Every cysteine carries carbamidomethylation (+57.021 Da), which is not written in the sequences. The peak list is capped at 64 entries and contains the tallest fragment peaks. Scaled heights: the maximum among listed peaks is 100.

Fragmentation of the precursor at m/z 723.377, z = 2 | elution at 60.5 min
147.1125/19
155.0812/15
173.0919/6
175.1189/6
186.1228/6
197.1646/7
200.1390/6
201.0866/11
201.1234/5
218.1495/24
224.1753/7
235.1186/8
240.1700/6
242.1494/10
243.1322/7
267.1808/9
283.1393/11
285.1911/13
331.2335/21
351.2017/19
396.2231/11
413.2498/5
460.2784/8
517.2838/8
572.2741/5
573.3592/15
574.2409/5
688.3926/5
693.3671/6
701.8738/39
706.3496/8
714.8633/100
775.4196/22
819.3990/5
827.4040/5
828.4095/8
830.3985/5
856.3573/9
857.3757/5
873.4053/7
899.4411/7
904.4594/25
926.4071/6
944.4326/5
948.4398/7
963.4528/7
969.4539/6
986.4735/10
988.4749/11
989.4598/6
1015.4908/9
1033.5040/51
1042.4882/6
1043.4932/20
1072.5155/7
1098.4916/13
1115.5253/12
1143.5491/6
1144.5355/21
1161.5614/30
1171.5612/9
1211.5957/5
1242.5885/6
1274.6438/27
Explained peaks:
147.1125 → y1 +K
218.1495 → y2 +A
331.2335 → y3 +L
460.2784 → y4 +E
573.3592 → y5 +L
688.3926 → y6 +D
775.4196 → y7 +S
904.4594 → y8 +E
1033.5040 → y9 +E
1161.5614 → y10 +Q
1274.6438 → y11 +L
285.1911 → b2 +[+43.0058]-KL
413.2498 → b3 +Q
986.4735 → b8
1115.5253 → b9 +E
200.1390 → y2-H2O
201.1234 → y2-NH3
1015.4908 → y9-H2O
1143.5491 → y10-H2O
1144.5355 → y10-NH3
572.2741 → y10-H2O++
267.1808 → b2-H2O
396.2231 → b3-NH3
969.4539 → b8-NH3
1098.4916 → b9-NH3
714.8633 → precursor-NH3++
242.1494 → internal LQ
243.1322 → internal LE
Candidate peptides:
  [+43.0058]-KLQEESDLELAK - 0.99
Formula: C61H104N16O24
Calculated monoisotopic mass: 1444.7409 Da
Bond coverage: 11 of 11
Protein: Eukaryotic translation initiation factor 3 subunit J (EIF3J, O75822)
Position in protein: 122-133
Taxon: Homo sapiens
Measured neutral mass: 1444.739 Da

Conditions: Organism(s): Homo sapiens. Conditions of this sample: strain: NB4; material: cells; medium: RPMI-1640; method: label-free nanoLC-MS/MS, Q Exactive, Top10 HCD. Proteins were digested with trypsin. Which fragmentation method? HCD.